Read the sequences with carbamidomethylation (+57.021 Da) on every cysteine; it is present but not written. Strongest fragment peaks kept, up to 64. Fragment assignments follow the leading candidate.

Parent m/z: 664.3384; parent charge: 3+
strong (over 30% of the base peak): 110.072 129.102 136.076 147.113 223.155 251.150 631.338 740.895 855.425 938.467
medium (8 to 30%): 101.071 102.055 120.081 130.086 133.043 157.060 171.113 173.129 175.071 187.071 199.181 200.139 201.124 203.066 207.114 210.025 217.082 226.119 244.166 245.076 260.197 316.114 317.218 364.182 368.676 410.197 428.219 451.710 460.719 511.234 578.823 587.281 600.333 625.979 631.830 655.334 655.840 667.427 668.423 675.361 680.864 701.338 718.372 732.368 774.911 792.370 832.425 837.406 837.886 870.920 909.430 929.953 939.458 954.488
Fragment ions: 147.113 -> y(1) +K; 260.197 -> y(2) +I; 317.218 -> y(3) +G; 718.372 -> y(7); 855.425 -> y(8) +H; 428.219 -> y(8)++; 954.488 -> y(9) +V; 740.895 -> y(14)++; 251.150 -> b(2) +HL; 511.234 -> b(4) +ME; 368.676 -> b(6)++ +PQ; 129.102 -> y(1)-H2O; 130.086 -> y(1)-NH3; 701.338 -> y(7)-NH3; 364.182 -> b(3)-H2O; 410.197 -> b(7)-H2O++; 460.719 -> b(8)-H2O++; 223.155 -> a(2); 171.113 -> int. GI; 173.129 -> int. TV-CO; 201.124 -> int. TV; 217.082 -> int. TD; 226.119 -> int. PQ; 101.071 -> imm(Q); 102.055 -> imm(E); 110.072 -> imm(H)
Proposed sequence: HLMEPQTTVVHNATDGIK
Certainty: 99%
PTMs: none
Theoretical neutral mass: 1989.9942 Da
Precursor mass error: -0.4 ppm
Bonds covered: 9 of 17
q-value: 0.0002
Protein: Isoform 5 of Calcium/calmodulin-dependent protein kinase type II subunit gamma (CAMK2G, Q13555-5)

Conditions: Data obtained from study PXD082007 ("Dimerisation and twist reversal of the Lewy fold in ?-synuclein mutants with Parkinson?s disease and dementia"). Sampled organism(s): Homo sapiens. Experimental condition: material: brain; extract: sarkosyl-insoluble fraction; method: label-free LC-MS/MS, Q Exactive Plus. Proteins were digested with trypsin. Ion dissociation was performed by HCD.